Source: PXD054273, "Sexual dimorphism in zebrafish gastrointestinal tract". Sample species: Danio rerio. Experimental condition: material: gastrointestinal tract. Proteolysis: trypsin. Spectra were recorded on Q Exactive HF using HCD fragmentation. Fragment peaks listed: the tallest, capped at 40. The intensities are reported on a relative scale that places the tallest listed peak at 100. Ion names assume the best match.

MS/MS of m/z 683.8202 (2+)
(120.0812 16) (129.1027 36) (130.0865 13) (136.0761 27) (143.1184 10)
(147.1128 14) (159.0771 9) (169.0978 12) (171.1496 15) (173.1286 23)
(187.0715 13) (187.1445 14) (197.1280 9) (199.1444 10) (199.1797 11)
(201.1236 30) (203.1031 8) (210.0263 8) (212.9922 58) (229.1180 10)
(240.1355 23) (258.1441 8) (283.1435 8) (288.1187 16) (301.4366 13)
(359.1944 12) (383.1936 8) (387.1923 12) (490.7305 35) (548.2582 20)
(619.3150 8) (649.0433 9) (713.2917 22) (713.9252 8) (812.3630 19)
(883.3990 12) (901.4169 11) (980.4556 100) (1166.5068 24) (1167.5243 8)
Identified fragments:
- y1+, 147.1128
- y6+, 713.2917
- y7+, 812.3630
- y8+, 883.3990
- y9+, 980.4556
- y9++, 490.7305
- y11+, 1166.5068
- b2+, 201.1236
- b3+, 258.1441
- b4+, 387.1923
- y1-H2O+, 129.1027
- y1-NH3+, 130.0865
- b3-H2O+, 240.1355
- a2+, 173.1286
- a4+, 359.1944
- internal-TG, 159.0771
- internal-PA, 169.0978
- internal-GE, 187.0715
- internal-TGE, 288.1187
- internal-PAVD, 383.1936
- imm F, 120.0812
Candidates, best first: {"VTGEPAVDC(cam)SGFK": 0.99}
Modified residues: carbamidomethylation on C9 | Chemical formula: C58H91N15O21S | Backbone bonds with an ion: 7 of 12 | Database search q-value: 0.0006 | Protein match: Alpha-1,3-mannosyl-glycoprotein 4-beta-N-acetylglucosaminyltransferase C (mgat4c, Q5U3T0) | Position in protein: 388-400